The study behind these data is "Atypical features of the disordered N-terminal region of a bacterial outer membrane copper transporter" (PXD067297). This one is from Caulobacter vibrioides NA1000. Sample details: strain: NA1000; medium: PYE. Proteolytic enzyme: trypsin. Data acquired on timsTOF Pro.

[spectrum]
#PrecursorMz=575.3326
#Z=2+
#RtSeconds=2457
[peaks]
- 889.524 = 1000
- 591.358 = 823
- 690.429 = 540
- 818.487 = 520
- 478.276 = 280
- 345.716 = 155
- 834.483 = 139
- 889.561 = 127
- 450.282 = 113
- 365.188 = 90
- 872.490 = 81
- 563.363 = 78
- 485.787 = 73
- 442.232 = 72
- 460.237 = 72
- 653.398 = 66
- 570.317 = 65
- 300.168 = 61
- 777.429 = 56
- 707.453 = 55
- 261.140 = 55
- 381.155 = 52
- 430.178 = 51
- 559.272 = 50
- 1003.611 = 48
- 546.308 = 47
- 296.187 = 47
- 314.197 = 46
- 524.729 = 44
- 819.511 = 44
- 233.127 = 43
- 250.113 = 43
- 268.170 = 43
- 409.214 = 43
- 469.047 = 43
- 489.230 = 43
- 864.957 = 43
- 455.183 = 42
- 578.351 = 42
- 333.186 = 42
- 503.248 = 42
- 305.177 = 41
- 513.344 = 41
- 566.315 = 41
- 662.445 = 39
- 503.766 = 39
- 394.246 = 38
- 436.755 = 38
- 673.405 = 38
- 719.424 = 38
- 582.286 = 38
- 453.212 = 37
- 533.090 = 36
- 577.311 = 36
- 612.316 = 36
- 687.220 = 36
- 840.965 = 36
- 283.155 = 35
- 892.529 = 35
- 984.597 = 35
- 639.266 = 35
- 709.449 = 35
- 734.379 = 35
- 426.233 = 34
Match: HVGAIIVQALE (very high, 99%)
Molecular formula: C52H88N14O15
Calculated mass: 1148.6554 Da
Bonds covered: 6 of 10
Observed mass: 1148.651 Da
Stretches of unproven order: H1-A4, L10-E11
Fragment matches:
y2: 261.14
b6²⁺: 296.19
b7²⁺: 345.72
b4: 365.19
b9-NH3²⁺: 436.76
y4-H2O: 442.23
a5: 450.28
y4: 460.24
b5: 478.28
a6: 563.36
b6: 591.36
b7: 690.43
b8: 818.49
b9-NH3: 872.49
b9: 889.52
b10-H2O: 984.60